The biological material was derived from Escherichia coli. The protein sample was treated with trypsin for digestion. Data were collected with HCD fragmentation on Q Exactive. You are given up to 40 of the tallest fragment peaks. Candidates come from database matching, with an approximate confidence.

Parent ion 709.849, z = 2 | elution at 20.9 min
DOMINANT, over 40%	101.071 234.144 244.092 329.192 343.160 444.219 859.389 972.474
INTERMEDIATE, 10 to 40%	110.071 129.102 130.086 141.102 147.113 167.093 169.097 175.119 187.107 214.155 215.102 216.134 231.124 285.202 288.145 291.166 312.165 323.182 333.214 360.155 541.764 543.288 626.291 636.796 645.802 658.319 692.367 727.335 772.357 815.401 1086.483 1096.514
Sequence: KH[+57.0215]TSDTPFDVSK (leaning)
Peak labels: imm H 110.071, y1-H2O 129.102, y1-NH3 130.086, y1 147.113, y2-H2O 216.134, y2 234.144, b2 323.182, y3 333.214, internal PFD 360.155, b5 626.291, b11 2+ 636.796, y11 2+ 645.802, y6 692.367, b6 727.335, b9 1086.483, y10 1096.514